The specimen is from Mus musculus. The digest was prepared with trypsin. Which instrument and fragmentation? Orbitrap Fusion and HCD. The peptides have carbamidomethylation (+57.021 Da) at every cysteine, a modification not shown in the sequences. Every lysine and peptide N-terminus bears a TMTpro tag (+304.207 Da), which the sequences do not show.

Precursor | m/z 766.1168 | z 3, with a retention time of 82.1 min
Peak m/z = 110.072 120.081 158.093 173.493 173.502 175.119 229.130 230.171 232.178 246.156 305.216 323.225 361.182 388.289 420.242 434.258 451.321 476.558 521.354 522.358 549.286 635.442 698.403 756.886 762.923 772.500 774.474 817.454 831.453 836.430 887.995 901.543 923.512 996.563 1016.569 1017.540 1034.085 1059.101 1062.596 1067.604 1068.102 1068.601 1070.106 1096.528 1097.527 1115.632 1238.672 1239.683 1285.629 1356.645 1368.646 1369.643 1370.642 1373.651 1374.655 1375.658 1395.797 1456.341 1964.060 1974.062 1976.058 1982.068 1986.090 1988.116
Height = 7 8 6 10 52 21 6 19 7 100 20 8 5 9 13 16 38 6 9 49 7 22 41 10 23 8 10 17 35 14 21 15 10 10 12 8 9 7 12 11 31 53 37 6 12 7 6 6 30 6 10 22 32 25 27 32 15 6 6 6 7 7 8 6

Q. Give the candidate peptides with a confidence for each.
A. DESLKVDEHLAK - high

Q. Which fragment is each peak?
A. 110.072 = imm. H | 305.216 = cleaved tag | 420.242 = b1 | 451.321 = y1 | 522.358 = y2 | 549.286 = b2 | 635.442 = y3 | 698.403 = b7^2+ | 762.923 = b8^2+ | 772.500 = y4 | 774.474 = y8^2+ | 831.453 = b9^2+ | 887.995 = b10^2+ | 901.543 = y5 | 923.512 = b11^2+ | 1016.569 = y6 | 1115.632 = y7 | 1395.797 = b7

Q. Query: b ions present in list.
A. b1, b2, b7, b8, b9, b10 and b11.

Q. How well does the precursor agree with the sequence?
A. The calculated value is m/z 766.1158, and the resulting error is +1.3 ppm.